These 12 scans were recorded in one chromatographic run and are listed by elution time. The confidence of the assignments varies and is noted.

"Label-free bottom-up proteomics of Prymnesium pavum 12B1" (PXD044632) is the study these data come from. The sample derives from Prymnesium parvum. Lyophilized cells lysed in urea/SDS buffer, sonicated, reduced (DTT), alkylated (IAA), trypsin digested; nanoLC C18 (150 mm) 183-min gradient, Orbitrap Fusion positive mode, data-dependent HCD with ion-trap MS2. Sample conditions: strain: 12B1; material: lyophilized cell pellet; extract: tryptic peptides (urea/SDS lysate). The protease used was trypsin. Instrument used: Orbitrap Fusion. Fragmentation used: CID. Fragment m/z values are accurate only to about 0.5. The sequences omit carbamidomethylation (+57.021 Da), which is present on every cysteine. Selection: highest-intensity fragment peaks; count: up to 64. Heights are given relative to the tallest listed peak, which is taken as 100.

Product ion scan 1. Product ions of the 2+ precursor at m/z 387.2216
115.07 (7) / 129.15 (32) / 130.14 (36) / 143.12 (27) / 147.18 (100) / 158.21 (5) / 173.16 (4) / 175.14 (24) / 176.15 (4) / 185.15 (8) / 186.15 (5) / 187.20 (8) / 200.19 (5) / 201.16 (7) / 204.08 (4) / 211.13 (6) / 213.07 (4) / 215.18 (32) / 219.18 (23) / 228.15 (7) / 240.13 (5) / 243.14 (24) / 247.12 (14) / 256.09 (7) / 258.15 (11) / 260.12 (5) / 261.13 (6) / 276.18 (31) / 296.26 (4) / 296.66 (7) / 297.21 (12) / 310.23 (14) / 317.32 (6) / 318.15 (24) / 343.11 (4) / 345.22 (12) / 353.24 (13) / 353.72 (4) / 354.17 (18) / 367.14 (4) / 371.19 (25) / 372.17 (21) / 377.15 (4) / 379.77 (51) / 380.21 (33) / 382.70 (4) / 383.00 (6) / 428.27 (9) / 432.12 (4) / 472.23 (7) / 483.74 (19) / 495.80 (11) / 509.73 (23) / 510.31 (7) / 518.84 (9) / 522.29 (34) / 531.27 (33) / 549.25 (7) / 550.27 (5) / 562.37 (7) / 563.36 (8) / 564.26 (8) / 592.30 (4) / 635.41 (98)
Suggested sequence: no reliable match

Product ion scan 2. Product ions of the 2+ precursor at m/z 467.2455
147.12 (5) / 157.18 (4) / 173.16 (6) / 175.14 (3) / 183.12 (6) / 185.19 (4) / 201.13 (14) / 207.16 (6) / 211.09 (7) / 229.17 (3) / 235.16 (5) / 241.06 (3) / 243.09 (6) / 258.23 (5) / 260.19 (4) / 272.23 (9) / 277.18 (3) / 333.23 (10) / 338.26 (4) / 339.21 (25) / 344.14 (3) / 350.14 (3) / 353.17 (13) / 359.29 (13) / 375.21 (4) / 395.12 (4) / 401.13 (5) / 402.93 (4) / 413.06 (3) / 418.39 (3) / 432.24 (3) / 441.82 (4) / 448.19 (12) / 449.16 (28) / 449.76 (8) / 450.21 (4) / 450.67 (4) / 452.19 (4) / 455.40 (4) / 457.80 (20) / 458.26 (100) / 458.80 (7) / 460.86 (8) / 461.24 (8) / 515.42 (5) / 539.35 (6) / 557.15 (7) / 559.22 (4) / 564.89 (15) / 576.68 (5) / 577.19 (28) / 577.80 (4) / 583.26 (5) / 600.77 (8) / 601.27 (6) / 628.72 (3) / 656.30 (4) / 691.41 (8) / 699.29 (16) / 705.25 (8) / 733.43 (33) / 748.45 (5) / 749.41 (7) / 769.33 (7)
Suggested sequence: ELTNTEVK (low)
Annotation: y1 147.12, y2-NH3 229.17, b2 243.09, b3 344.14, y3 375.21, b5 559.22, y6 691.41, b7-H2O 769.33

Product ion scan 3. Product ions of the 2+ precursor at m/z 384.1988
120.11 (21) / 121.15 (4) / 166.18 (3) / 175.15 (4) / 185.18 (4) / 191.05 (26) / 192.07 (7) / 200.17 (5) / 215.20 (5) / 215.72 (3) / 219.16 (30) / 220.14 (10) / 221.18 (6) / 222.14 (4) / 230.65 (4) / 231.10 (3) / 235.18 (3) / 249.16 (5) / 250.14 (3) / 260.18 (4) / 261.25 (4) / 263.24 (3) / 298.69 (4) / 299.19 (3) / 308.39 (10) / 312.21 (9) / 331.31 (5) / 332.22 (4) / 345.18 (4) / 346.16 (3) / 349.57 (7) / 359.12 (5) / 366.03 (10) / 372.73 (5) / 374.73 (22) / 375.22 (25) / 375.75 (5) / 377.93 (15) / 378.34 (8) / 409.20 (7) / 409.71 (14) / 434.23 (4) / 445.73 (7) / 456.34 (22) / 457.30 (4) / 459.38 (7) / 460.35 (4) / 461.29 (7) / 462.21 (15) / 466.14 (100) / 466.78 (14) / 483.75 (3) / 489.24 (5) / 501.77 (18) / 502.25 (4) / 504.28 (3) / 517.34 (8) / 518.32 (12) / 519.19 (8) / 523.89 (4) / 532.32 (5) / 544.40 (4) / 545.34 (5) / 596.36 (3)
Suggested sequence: no confident match

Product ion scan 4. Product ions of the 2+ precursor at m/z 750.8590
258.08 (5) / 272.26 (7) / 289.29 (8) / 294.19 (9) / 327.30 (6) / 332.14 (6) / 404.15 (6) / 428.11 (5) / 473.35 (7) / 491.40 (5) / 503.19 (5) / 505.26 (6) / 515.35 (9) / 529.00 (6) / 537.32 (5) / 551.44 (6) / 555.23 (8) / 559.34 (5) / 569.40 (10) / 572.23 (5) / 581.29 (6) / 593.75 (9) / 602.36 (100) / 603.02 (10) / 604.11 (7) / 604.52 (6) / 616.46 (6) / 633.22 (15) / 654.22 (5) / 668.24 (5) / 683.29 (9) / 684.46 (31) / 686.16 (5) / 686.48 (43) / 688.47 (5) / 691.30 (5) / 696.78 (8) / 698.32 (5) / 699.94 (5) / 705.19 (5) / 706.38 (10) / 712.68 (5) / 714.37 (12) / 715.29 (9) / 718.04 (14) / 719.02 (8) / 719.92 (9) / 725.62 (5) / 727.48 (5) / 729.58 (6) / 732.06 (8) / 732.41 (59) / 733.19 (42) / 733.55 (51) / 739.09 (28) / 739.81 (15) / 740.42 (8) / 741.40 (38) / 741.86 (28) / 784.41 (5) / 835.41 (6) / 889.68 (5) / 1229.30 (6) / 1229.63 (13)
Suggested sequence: no reliable match

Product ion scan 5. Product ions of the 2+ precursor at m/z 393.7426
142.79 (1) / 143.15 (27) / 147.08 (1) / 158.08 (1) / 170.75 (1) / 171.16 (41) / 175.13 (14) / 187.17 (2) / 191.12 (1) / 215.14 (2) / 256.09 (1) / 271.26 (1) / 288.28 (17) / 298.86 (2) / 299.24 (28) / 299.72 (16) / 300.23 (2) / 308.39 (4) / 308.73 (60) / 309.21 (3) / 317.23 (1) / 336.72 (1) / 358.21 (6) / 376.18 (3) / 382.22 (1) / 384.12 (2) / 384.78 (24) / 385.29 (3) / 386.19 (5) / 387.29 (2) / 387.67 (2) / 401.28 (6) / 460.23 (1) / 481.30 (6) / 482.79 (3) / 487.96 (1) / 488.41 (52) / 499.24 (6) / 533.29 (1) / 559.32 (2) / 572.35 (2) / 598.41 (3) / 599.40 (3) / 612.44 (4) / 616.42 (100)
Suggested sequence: AVQSLLR (fairly high)
Annotation: a2 143.15, b2 171.16, y1 175.13, y2 288.28, b3 299.24, y5-H2O^2 299.72, y5^2 308.73, p-H2O^2 384.78, b4 386.19, b4 M+1 387.29, y3 401.28, b5-H2O 481.30, y4 488.41, b5 499.24, y5-H2O 598.41, y5-NH3 599.40, b6 612.44, y5 616.42

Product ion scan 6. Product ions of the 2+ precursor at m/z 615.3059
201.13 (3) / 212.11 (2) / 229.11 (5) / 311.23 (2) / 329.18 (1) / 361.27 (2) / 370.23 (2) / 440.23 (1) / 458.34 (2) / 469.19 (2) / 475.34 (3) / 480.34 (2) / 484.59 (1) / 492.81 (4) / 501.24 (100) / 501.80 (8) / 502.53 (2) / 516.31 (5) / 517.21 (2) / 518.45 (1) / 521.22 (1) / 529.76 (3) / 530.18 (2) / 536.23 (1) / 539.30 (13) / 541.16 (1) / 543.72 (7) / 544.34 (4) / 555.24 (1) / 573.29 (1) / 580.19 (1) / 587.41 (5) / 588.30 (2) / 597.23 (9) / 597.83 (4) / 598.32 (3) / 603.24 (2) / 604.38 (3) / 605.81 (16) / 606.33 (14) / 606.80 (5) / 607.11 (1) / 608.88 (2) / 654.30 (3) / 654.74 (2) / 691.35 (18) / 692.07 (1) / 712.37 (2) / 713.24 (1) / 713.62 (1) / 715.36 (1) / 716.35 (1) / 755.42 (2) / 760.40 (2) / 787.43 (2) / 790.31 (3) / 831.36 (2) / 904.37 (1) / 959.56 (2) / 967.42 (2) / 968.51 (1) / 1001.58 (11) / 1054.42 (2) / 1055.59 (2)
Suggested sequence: none found

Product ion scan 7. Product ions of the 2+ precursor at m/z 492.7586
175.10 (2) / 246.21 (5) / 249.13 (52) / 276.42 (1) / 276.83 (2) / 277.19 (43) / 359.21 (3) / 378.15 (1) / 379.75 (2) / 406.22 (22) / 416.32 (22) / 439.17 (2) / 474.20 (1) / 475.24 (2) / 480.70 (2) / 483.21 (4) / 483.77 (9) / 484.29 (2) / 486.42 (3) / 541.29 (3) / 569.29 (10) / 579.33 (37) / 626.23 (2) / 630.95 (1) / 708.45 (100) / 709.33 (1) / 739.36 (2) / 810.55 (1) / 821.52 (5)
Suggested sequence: YLEYGLAR (high)
Annotation: y1 175.10, y2 246.21, a2 249.13, b2 277.19, y3 359.21, b3 406.22, y4 416.32, p-H2O^2 483.77, a4 541.29, b4 569.29, y5 579.33, y6 708.45, y6 M+1 709.33, b6 739.36, y7 821.52

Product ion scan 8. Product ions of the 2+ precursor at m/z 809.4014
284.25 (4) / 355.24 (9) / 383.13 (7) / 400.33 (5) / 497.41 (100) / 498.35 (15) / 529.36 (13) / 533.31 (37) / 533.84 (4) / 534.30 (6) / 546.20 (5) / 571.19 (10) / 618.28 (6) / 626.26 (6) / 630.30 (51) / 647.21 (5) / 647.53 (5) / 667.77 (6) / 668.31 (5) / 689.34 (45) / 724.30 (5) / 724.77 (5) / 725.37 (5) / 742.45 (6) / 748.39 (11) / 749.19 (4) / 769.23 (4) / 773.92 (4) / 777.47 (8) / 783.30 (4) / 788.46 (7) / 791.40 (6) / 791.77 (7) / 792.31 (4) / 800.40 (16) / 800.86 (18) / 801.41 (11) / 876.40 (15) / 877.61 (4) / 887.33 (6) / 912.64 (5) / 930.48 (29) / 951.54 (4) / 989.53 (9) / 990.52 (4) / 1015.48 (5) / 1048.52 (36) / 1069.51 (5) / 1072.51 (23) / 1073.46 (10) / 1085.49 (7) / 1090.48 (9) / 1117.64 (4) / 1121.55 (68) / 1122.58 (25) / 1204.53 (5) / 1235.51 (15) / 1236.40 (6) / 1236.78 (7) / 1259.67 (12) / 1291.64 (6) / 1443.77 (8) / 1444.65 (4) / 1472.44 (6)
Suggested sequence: no confident match

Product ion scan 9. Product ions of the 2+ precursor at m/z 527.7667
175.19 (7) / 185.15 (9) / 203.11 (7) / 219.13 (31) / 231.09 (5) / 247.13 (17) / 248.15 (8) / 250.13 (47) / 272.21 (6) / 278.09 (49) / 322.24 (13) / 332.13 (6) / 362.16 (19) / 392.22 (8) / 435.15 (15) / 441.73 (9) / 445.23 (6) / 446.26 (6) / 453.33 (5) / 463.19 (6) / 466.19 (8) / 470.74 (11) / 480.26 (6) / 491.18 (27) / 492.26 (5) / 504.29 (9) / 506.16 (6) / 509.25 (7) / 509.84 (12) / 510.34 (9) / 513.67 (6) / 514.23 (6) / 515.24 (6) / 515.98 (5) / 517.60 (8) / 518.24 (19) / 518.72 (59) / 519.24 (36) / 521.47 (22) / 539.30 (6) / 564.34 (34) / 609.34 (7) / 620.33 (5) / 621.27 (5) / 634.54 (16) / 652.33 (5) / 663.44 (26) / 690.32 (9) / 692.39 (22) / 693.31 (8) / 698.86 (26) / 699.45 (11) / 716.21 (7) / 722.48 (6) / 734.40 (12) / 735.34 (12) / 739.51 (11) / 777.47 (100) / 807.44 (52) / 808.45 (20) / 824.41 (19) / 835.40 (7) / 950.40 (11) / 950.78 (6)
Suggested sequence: NYNVELFR (fairly high)
Annotation: y1 175.19, a2 250.13, b2 278.09, y2 322.24, b3 392.22, y3 435.15, y7^2 470.74, b4 491.18, b4 M+1 492.26, p-H2O^2 518.72, y4 564.34, b5 620.33, y5 663.44, y6 777.47

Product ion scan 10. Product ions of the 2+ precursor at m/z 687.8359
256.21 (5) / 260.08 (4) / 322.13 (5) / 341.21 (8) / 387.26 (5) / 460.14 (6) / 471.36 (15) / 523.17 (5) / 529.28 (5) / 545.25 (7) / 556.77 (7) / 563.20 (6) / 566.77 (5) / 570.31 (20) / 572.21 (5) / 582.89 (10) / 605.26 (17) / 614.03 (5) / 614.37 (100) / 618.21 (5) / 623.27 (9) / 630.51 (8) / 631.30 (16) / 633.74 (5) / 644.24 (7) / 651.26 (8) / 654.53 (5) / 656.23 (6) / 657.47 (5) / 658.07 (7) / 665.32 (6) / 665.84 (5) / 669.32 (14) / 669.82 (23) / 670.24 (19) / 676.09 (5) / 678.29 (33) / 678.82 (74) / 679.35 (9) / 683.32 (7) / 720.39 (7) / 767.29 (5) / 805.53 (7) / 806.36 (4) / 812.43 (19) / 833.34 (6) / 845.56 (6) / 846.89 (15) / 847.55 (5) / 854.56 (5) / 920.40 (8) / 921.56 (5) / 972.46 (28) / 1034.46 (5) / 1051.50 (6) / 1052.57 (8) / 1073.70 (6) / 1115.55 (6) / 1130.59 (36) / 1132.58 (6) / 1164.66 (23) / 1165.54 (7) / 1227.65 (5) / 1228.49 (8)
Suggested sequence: unknown

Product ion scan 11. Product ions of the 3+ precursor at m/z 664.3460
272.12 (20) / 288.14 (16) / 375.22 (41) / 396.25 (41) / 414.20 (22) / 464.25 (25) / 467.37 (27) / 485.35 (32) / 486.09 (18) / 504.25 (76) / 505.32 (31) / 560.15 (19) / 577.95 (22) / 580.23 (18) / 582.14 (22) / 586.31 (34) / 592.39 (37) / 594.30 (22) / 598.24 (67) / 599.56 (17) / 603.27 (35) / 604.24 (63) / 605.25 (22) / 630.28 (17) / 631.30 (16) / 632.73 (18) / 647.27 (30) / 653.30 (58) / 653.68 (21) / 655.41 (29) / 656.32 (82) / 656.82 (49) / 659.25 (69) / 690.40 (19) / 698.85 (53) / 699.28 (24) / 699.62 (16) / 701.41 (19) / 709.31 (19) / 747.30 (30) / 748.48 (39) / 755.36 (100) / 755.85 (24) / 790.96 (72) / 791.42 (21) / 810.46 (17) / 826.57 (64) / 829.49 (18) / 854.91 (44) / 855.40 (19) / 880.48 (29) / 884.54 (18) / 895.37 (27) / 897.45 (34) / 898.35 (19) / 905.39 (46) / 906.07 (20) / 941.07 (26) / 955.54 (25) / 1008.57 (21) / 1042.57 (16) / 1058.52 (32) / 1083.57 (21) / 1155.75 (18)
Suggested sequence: unknown

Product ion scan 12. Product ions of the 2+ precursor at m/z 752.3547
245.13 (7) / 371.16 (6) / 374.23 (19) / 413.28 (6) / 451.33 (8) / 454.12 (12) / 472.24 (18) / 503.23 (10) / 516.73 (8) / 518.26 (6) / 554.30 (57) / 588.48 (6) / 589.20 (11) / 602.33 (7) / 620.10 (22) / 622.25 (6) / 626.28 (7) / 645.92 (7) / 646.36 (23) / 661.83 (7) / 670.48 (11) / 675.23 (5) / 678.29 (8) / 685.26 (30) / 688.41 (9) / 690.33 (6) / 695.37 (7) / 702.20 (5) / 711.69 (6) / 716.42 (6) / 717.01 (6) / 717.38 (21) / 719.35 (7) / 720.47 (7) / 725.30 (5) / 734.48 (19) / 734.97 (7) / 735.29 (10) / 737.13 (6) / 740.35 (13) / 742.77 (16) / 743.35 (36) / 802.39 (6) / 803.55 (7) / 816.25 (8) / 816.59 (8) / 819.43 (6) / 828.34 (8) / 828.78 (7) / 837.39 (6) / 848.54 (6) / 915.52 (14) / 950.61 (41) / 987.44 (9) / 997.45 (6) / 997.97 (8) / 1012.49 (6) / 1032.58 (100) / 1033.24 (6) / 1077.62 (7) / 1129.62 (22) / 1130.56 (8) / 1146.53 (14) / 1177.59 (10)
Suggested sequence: EDLNPSYSFYIR (fairly high)
Annotation: b2 245.13, y3 451.33, b4-H2O 454.12, b4 472.24, y8^2 516.73, y5 685.26, p-H2O^2 743.35, b7-NH3 802.39, b7 819.43, y6 848.54, y8 1032.58, y9-NH3 1129.62, y9-NH3 M+1 1130.56, y9 1146.53